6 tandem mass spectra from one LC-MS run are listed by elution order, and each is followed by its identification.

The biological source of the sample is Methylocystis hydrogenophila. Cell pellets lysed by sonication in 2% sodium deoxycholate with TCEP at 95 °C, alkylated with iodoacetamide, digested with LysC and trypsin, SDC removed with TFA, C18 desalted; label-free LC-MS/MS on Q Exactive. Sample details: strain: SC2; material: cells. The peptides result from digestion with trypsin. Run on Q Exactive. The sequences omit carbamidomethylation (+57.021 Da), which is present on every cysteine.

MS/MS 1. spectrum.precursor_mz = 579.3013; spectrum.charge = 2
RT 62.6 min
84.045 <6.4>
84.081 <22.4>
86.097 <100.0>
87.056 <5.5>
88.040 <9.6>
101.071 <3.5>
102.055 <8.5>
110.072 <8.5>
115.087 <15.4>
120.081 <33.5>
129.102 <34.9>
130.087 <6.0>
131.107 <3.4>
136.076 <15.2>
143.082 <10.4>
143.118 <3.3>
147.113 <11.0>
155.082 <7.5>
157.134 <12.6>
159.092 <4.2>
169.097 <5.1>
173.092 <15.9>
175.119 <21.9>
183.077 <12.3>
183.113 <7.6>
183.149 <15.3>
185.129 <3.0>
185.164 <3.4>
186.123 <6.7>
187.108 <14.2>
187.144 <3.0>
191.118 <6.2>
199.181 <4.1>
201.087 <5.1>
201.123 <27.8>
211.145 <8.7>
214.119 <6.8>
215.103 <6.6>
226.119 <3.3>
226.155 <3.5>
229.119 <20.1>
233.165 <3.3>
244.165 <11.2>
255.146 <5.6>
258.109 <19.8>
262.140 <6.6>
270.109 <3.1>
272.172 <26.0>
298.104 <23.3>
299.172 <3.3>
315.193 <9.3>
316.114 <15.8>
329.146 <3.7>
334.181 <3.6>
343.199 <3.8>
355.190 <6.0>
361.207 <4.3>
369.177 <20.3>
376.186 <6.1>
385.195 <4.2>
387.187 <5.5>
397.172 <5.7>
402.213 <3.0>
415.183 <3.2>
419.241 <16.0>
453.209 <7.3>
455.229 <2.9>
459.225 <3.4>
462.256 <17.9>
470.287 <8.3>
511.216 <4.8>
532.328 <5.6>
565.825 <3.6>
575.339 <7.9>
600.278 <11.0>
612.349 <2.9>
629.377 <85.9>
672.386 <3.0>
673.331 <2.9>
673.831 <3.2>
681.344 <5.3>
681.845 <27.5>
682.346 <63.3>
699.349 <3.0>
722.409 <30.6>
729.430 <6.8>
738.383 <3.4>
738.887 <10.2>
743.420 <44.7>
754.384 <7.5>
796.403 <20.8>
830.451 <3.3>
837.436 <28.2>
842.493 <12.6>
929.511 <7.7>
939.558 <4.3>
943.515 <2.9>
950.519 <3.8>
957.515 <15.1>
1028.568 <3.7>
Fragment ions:
- 175.119: y1
- 272.172: y2
- 419.241: y3
- 532.328: y4
- 629.377: y5
- 315.193: y5(2+)
- 743.420: y6
- 842.493: y7
- 957.515: y8
- 201.087: b2
- 316.114: b3
- 415.183: b4
- 255.146: y2-NH3
- 402.213: y3-NH3
- 612.349: y5-NH3
- 183.077: b2-H2O
- 298.104: b3-H2O
- 397.172: b4-H2O
- 511.216: b5-H2O
- 102.055: a1
- 173.092: a2
- 387.187: a4
- 329.146: int(DVN)
- 84.045: Imm-E-H2O
- 86.097: Imm-L/I
- 87.056: Imm-N
- 88.040: Imm-D
- 120.081: Imm-F
Proposed peptide: EADVNPLFPR 0.99

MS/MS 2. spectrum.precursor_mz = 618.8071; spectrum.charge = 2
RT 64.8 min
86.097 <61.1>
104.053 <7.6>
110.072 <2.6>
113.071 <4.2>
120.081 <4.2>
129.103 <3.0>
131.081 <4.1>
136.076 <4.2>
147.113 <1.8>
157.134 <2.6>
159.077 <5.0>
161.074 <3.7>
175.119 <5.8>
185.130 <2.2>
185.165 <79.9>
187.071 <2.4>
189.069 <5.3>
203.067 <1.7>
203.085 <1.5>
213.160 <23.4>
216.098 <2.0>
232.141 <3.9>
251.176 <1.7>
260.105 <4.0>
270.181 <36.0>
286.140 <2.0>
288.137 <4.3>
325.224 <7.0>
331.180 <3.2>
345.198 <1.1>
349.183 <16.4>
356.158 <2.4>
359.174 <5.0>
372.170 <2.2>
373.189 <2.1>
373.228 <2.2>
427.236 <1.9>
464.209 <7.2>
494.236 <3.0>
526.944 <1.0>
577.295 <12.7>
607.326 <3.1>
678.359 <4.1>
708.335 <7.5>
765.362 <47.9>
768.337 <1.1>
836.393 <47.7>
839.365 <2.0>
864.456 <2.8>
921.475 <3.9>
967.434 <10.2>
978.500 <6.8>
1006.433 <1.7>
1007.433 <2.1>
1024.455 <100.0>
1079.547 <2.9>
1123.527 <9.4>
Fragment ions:
- 175.119: y1
- 349.183: y3
- 464.209: y4
- 577.295: y5
- 708.335: y6
- 765.362: y7
- 836.393: y8
- 967.434: y9
- 1024.455: y10
- 1123.527: y11
- 213.160: b2
- 270.181: b3
- 1007.433: y10-NH3
- 185.165: a2
- 161.074: int(GM-CO)
- 189.069: int(GM)
- 203.067: int(DS)
- 203.085: int(MA)
- 260.105: int(GMA)
- 288.137: int(VGM)
- 359.174: int(VGMA)
- 373.189: int(AGML)
- 86.097: Imm-L/I
- 104.053: Imm-M
Proposed peptide: IVGMAGMLDSSR 0.99

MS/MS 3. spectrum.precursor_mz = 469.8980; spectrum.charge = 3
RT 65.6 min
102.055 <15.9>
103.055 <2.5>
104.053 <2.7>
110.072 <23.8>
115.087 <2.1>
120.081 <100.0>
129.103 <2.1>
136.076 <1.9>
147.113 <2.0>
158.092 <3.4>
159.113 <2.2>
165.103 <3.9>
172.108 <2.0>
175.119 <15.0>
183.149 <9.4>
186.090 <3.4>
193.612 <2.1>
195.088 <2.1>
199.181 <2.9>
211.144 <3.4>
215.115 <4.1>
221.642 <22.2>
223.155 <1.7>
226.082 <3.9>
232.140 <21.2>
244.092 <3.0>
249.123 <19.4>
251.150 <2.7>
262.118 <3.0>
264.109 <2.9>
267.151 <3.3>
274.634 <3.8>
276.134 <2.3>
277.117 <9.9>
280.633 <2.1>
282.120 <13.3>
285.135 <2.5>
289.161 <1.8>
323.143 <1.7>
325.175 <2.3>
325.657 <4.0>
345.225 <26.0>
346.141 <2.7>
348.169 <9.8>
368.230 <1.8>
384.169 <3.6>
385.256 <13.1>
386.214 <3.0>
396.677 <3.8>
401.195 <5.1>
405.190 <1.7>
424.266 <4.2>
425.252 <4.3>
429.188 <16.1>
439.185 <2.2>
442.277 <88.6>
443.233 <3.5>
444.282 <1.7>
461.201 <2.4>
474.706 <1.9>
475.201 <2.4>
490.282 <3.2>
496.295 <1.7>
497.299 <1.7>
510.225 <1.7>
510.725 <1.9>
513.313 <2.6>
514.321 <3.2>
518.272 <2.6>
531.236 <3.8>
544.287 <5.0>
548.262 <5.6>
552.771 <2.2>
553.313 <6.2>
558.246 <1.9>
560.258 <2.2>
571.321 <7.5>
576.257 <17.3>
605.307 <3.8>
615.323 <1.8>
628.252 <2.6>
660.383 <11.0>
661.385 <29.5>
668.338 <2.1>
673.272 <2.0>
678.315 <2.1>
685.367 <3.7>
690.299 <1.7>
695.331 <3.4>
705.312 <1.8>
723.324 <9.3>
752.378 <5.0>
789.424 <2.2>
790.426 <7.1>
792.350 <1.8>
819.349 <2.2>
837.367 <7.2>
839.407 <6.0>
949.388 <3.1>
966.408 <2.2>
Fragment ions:
- 175.119: y1
- 232.140: y2
- 345.225: y3
- 442.277: y4
- 221.642: y4(2+)
- 571.321: y5
- 685.367: y6
- 282.120: b3
- 429.188: b4
- 576.257: b5
- 723.324: b6
- 837.367: b7
- 966.408: b8
- 158.092: y1-NH3
- 215.115: y2-NH3
- 424.266: y4-H2O
- 425.252: y4-NH3
- 553.313: y5-H2O
- 668.338: y6-NH3
- 264.109: b3-H2O
- 558.246: b5-H2O
- 705.312: b6-H2O
- 949.388: b8-NH3
- 474.706: b8-H2O(2+)
- 475.201: b8-NH3(2+)
- 401.195: a4
- 548.262: a5
- 695.331: a6
- 183.149: int(PI-CO)
- 195.088: int(GH)
- 211.144: int(PI)
- 226.082: int(NE-H2O)
- 244.092: int(NE)
- 262.118: int(FN)
- 285.135: int(HF)
- 102.055: Imm-E
- 110.072: Imm-H
- 120.081: Imm-F
Proposed peptide: SGHFFFNEPIGR 0.99
Another precursor seems to contribute: AALQLLGGAATGPGGR [z=3] - y3 289.161, y4 386.214, y5 443.233, y6 544.287, y7 615.323

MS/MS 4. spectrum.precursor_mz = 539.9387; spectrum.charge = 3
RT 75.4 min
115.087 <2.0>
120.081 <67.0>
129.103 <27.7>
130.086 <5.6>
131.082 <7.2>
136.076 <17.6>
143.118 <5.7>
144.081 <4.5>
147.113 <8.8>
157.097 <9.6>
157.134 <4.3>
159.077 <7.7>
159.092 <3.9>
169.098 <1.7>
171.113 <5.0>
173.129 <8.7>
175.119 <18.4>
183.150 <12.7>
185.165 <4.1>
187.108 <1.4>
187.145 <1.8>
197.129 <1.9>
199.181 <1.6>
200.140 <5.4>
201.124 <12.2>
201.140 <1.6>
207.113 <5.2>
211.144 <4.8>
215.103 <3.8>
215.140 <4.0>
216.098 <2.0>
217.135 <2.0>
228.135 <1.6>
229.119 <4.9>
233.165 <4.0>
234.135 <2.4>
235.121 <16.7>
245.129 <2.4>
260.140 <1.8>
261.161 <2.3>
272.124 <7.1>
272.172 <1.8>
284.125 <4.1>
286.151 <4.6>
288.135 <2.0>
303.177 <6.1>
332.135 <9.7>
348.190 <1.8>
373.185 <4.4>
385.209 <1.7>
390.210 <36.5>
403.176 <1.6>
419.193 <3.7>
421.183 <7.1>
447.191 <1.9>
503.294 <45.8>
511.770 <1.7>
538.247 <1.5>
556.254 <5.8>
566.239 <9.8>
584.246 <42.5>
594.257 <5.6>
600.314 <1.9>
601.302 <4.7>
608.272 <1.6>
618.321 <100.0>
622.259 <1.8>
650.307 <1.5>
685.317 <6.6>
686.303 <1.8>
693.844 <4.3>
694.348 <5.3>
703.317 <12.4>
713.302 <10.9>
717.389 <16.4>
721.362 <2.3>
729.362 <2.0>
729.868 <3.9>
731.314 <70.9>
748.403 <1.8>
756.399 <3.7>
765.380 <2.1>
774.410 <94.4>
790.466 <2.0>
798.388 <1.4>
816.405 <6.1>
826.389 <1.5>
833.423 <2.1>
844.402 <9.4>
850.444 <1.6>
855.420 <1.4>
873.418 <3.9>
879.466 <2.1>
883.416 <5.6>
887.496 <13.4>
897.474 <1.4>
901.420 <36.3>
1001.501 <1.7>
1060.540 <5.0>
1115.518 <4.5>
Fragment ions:
- 175.119: y1
- 303.177: y2
- 390.210: y3
- 503.294: y4
- 618.321: y5
- 717.389: y6
- 774.410: y7
- 887.496: y8
- 235.121: b2
- 421.183: b4
- 584.246: b5
- 731.314: b6
- 844.402: b7
- 901.420: b8
- 1115.518: b10
- 286.151: y2-NH3
- 373.185: y3-NH3
- 600.314: y5-H2O
- 756.399: y7-H2O
- 332.135: b3-H2O
- 403.176: b4-H2O
- 566.239: b5-H2O
- 713.302: b6-H2O
- 826.389: b7-H2O
- 883.416: b8-H2O
- 556.254: a5
- 703.317: a6
- 816.405: a7
- 129.103: int(GV-CO)
- 143.118: int(LG-CO)
- 157.097: int(GV)
- 171.113: int(LG)
- 173.129: int(LS-CO)
- 187.108: int(VD-CO)
- 201.124: int(LS)
- 215.103: int(VD)
- 216.098: int(SQ)
- 229.119: int(DL)
- 233.165: int(FL-CO)
- 261.161: int(FL)
- 272.124: int(GVD)
- 284.125: int(PDA)
- 385.209: int(LGVD)
- 447.191: int(PDAY)
- 594.257: int(PDAYF)
- 120.081: Imm-F
- 136.076: Imm-Y
Proposed peptide: HPDAYFLGVDLSQR 0.99

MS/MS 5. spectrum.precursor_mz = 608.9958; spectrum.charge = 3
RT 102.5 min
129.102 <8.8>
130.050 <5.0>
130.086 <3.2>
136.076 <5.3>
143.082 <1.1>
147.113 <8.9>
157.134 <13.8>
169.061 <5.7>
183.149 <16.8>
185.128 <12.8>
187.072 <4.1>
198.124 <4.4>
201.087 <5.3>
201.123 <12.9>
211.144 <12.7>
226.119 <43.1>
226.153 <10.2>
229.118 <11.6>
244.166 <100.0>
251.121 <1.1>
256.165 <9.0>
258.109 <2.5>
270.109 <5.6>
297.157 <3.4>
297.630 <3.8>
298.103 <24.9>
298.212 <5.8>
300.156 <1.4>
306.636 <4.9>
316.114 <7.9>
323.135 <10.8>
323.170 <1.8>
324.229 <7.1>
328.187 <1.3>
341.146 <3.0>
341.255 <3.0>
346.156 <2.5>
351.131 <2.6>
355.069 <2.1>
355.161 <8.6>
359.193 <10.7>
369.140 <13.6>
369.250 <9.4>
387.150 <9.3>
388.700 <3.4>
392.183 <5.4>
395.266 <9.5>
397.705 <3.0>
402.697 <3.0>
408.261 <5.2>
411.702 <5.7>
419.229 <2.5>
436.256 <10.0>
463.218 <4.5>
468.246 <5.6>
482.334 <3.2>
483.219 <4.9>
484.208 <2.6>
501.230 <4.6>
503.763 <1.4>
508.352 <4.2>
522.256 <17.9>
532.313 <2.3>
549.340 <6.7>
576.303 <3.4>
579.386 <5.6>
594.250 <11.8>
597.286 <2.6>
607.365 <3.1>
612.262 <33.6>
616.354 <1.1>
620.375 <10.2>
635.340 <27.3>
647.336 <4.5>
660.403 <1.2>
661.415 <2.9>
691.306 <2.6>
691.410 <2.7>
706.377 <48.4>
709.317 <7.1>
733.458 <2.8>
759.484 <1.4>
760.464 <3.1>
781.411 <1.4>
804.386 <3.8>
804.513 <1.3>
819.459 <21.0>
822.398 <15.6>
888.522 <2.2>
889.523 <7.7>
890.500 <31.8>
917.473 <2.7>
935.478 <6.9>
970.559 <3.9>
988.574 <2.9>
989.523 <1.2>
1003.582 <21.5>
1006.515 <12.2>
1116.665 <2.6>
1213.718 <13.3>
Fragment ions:
- 147.113: y1
- 244.166: y2
- 359.193: y3
- 522.256: y4
- 635.340: y5
- 706.377: y6
- 819.459: y7
- 890.500: y8
- 1003.582: y9
- 1116.665: y10
- 1213.718: y11
- 607.365: y11(2+)
- 187.072: b2
- 316.114: b3
- 387.150: b4
- 484.208: b5
- 612.262: b6
- 709.317: b7
- 822.398: b8
- 935.478: b9
- 1006.515: b10
- 129.102: y1-H2O
- 130.086: y1-NH3
- 226.153: y2-H2O
- 169.061: b2-H2O
- 298.103: b3-H2O
- 369.140: b4-H2O
- 594.250: b6-H2O
- 691.306: b7-H2O
- 804.386: b8-H2O
- 917.473: b9-H2O
- 157.134: int(LA-CO)
- 183.149: int(PL-CO)
- 185.128: int(LA)
- 198.124: int(PQ-CO)
- 201.087: int(EA)
- 211.144: int(PL)
- 226.119: int(PQ)
- 256.165: int(ALA)
- 258.109: int(GEA)
- 297.157: int(APQ)
- 298.212: int(LLA)
- 323.170: int(PQP)
- 324.229: int(PLL)
- 355.161: int(GEAP)
- 369.250: int(LALA)
- 392.183: int(IYD)
- 395.266: int(PLLA)
- 436.256: int(PQPL)
- 463.218: int(AIYD)
- 508.352: int(PLLAL)
- 549.340: int(PQPLL)
- 579.386: int(PLLALA)
- 620.375: int(PQPLLA)
- 136.076: Imm-Y
Proposed peptide: EGEAPQPLLALAIYDPK 0.99

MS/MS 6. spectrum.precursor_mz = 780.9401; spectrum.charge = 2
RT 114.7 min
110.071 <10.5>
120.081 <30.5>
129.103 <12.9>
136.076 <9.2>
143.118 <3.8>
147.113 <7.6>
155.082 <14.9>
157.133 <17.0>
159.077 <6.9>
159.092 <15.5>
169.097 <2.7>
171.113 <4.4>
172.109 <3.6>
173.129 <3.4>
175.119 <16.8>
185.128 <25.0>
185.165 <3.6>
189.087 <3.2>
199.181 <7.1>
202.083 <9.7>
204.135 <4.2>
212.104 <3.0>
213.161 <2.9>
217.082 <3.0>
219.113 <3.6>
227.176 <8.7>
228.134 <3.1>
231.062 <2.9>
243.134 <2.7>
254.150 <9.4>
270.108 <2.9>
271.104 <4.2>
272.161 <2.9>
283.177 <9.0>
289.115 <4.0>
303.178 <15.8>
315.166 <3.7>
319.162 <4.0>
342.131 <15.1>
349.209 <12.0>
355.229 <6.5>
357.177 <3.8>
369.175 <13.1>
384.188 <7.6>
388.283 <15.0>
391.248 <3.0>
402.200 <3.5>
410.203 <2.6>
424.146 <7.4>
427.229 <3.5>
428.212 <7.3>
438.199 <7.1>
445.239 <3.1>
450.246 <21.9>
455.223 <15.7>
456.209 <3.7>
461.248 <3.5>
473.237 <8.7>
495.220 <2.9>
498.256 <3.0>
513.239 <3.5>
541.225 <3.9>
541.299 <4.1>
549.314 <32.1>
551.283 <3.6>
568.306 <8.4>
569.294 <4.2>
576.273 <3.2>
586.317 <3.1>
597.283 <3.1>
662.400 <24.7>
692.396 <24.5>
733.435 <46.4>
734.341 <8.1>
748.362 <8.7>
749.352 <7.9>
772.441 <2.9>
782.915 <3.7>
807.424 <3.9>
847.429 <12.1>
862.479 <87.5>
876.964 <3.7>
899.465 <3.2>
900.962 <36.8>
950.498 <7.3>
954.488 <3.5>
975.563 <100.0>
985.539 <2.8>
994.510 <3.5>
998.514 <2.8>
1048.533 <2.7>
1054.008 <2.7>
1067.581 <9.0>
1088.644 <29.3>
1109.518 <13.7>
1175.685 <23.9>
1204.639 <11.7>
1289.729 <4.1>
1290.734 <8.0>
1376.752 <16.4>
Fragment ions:
- 175.119: y1
- 303.178: y3
- 450.246: y4
- 549.314: y5
- 662.400: y6
- 733.435: y7
- 862.479: y8
- 975.563: y9
- 1088.644: y10
- 1175.685: y11
- 1289.729: y12
- 1376.752: y13
- 185.128: b2
- 272.161: b3
- 473.237: b5
- 586.317: b6
- 254.150: b3-H2O
- 369.175: b4-NH3
- 455.223: b5-H2O
- 456.209: b5-NH3
- 568.306: b6-H2O
- 569.294: b6-NH3
- 157.133: a2
- 445.239: a5
- 159.077: int(AS)
- 185.165: int(IV-CO)
- 199.181: int(LL-CO)
- 202.083: int(SN)
- 213.161: int(IV)
- 227.176: int(LL)
- 243.134: int(LE)
- 271.104: int(SNS-H2O)
- 289.115: int(SNS)
- 315.166: int(NSL)
- 402.200: int(SNSL)
- 120.081: Imm-F
Proposed peptide: LASNSLLEAIVFGAR 0.99